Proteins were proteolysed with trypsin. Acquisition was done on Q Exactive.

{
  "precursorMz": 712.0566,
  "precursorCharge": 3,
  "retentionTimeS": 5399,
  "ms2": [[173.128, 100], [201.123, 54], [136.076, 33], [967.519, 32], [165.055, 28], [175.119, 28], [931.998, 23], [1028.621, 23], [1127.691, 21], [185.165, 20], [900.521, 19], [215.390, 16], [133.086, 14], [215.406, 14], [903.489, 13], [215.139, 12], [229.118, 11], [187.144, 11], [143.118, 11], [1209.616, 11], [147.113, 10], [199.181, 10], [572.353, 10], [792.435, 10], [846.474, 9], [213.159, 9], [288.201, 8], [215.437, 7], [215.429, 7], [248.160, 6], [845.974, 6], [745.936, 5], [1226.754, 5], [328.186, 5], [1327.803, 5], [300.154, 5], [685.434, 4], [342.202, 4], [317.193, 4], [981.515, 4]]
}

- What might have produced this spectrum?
  1. SLAGN(deam)AEYTVVKNTLAAIAAR	probable

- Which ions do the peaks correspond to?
  - 136.08: immonium Y
- 173.13: a2
- 175.12: y1
- 187.14: internal TL-CO
- 201.12: b2
- 215.14: internal TL
- 317.19: y3
- 572.35: y6
- 685.43: y7
- 745.94: y14^2
- 845.97: y16^2
- 846.47: y16^2+i
- 900.52: y9
- 903.49: y17^2
- 932.00: y18^2
- 967.52: y19^2
- 1028.62: y10
- 1127.69: y11
- 1226.75: y12
- 1327.80: y13

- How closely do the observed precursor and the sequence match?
  Against the calculated m/z of 712.0549, the error is +2.3 ppm.

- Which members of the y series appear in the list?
  y1, y3, y6, y7, y9, y10, y11, y12, y13, y14, y16, y17, y18 and y19.